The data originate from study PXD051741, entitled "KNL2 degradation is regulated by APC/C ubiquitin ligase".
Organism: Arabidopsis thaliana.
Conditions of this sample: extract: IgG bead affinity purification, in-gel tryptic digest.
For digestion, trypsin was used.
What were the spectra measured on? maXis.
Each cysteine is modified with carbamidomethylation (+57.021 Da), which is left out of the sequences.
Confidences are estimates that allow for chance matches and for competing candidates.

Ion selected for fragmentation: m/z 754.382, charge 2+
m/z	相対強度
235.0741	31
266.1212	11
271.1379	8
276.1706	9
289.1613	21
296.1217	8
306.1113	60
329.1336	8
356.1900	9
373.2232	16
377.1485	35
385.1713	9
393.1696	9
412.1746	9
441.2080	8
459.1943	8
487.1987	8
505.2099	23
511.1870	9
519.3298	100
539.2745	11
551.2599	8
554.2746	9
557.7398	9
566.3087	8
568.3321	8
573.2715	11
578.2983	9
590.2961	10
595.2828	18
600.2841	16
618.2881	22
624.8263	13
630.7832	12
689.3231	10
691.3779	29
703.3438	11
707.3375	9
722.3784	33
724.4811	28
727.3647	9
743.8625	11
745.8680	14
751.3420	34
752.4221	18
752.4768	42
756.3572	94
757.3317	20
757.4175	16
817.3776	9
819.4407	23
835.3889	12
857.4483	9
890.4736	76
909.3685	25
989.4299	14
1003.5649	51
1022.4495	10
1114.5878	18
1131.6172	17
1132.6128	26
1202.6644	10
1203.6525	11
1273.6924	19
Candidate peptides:
1. SM(+15.99)AAQLAQGDPFKK (high)
PTMs: oxidation on M2
Molecular formula: C65H106N18O21S
Calculated mass: 1506.7501 Da
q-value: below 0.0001
Neutral mass: 1506.749 Da
Assigned peaks: 519.33 -> y4; 691.38 -> y6; 819.44 -> y7; 890.47 -> y8; 1003.56 -> y9; 1131.62 -> y10; 566.31 -> y10^2+; 1202.66 -> y11; 1273.69 -> y12; 235.07 -> b2; 306.11 -> b3; 377.15 -> b4; 505.21 -> b5; 618.29 -> b6; 689.32 -> b7; 817.38 -> b8; 989.43 -> b10; 1114.59 -> y10-17; 441.21 -> b5-64; 487.20 -> b5-18; 600.28 -> b6-18; 590.30 -> a6; 722.38 -> prec-64^2+; 745.87 -> prec-17^2+; 271.14 -> internal AAQ; 276.17 -> internal FK; 373.22 -> internal PFK